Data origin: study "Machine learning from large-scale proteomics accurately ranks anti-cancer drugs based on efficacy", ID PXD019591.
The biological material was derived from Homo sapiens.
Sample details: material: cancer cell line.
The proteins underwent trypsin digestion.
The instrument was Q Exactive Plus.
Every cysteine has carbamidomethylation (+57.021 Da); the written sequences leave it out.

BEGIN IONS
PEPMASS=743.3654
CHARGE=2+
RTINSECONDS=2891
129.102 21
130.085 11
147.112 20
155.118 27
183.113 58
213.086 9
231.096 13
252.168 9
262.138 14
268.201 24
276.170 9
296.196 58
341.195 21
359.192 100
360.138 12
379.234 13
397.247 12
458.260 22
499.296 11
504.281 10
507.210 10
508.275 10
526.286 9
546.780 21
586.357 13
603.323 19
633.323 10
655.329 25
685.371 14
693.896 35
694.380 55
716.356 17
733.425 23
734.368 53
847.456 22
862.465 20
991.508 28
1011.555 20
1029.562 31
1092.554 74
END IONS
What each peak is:
147.112,y1
262.138,y2
359.192,y3
458.260,y4
586.357,y5
733.425,y6
862.465,y7
991.508,y8
1092.554,y9
546.780,y9^2+
603.323,y10^2+
129.102,y1-H2O
130.085,y1-NH3
183.113,b2-H3PO4
296.196,b3-H3PO4
397.247,b4-H3PO4
526.286,b5-H3PO4
655.329,b6-H3PO4
1029.562,b9-H3PO4
694.380,precursor-H3PO4^2+
213.086,int(PD)
231.096,int(TE)
276.170,int(FK)
360.138,int(TEE)
504.281,int(EFKV)
507.210,int(TEEF)
Suggested sequence: T[+79.9663]VITEEFKVPDK (confidence 0.99)
Monoisotopic mass: 1484.7164 Da
Bonds covered: 10 of 11
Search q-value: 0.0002
From protein: Far upstream element-binding protein 3 (FUBP3, Q96I24)
Residues: 76-87
Organism: Homo sapiens
Precursor neutral mass: 1484.716 Da